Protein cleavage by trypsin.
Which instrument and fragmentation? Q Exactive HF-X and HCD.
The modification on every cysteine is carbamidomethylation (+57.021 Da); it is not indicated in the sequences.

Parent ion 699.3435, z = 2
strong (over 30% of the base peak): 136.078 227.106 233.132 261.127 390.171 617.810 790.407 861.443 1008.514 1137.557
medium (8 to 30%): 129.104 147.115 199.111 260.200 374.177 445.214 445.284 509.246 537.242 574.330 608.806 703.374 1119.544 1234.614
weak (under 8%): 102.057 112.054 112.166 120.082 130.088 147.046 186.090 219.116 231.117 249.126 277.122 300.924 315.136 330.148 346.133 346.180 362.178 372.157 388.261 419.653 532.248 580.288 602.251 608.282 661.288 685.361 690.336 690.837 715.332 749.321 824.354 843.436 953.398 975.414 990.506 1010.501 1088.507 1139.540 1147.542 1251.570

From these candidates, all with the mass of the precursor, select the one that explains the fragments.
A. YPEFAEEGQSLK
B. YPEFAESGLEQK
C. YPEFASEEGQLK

Which one? C, YPEFASEEGQLK.

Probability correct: 99%
Marked peaks: imm(E) at 102.057; imm(F) at 120.082; y1-H2O at 129.104; y1-NH3 at 130.088; imm(Y) at 136.078; y1 at 147.115; GQ internal at 186.090; PE-CO internal at 199.111; FA internal at 219.116; PE internal at 227.106; a2 at 233.132; EF-CO internal at 249.126; y2 at 260.200; b2 at 261.127; EF internal at 277.122; EGQ internal at 315.136; a3 at 362.178; b3-H2O at 372.157; PEF internal at 374.177; y3 at 388.261; b3 at 390.171; PEFA internal at 445.214; y4 at 445.284; a4 at 509.246; PEFAS internal at 532.248; b4 at 537.242; y5 at 574.330; a5 at 580.288; b5 at 608.282; y11-H2O(2+) at 608.806; y11(2+) at 617.810; PEFASE internal at 661.288; y6-H2O at 685.361; p-H2O(2+) at 690.336; p-H2O(2+) isotope at 690.837; y6 at 703.374; y7 at 790.407; b7 at 824.354; y8-H2O at 843.436; y8 at 861.443; b8 at 953.398; y9-H2O at 990.506; y9 at 1008.514; y10-H2O at 1119.544; y10 at 1137.557; y11 at 1234.614; b11 at 1251.570